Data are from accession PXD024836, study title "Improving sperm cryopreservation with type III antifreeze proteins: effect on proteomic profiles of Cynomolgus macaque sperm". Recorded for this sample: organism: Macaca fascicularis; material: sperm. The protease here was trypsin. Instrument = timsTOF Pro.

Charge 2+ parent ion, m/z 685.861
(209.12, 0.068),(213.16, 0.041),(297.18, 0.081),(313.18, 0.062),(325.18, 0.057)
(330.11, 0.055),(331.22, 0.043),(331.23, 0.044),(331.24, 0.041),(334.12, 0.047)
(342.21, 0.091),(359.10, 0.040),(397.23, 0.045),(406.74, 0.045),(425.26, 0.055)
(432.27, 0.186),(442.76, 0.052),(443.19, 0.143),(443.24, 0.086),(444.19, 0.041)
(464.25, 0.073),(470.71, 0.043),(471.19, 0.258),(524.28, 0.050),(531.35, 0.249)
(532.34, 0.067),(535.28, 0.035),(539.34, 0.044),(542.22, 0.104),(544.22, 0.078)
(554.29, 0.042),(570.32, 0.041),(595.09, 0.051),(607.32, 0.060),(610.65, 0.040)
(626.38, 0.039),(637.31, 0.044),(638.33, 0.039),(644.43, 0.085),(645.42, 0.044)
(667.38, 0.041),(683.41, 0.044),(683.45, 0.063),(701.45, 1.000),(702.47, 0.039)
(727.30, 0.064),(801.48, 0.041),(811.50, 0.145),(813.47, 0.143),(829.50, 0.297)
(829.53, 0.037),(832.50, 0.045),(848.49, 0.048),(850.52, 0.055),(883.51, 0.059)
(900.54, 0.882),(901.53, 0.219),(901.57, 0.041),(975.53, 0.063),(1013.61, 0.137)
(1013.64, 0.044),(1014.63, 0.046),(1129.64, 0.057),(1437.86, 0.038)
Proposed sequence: C[+39.9949]DVIAQGIVTALK
Confidence: 70%
Assigned peaks:
- internal-VI, 213.16
- a3+, 330.11
- y3+, 331.24
- y8-NH3++, 406.74
- y4+, 432.27
- a4+, 443.19
- b4+, 471.19
- y5+, 531.35
- b5+, 542.22
- y6+, 644.43
- y7-H2O+, 683.45
- y7+, 701.45
- b7+, 727.30
- y8-H2O+, 811.50
- y8+, 829.53
- y9-NH3+, 883.51
- y9+, 900.54
- y10+, 1013.64